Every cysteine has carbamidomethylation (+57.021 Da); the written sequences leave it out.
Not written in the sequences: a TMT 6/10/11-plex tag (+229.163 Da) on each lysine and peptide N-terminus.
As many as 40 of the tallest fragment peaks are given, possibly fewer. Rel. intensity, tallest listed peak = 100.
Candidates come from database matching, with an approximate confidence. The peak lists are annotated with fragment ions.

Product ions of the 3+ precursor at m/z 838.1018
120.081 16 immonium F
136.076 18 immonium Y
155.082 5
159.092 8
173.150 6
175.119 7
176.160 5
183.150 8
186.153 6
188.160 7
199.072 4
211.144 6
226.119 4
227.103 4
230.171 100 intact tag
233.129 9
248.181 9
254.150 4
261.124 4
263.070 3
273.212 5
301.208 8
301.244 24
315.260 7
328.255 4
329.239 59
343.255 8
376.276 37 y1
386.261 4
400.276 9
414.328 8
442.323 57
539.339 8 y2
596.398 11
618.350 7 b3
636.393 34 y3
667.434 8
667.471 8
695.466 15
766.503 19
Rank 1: M(+15.99)IQTSM(+15.99)DFYQSLGIPYK
Certainty: 90%
Mods: oxidation on M1 and oxidation on M6; Chemical formula: C108[13C]8H180N22[15N]2O33S2; Monoisotopic mass: 2511.2795 Da; Error: +1.6 ppm; Matched intensity: 39%; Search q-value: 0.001; Precursor neutral mass: 2511.284 Da; Stretches of unproven order: M1-Q3, T4-I14

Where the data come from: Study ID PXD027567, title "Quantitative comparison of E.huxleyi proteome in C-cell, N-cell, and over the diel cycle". Material from Emiliania huxleyi was analysed. Digested with trypsin. Fragmentation by HCD; spectra measured on Q Exactive HF.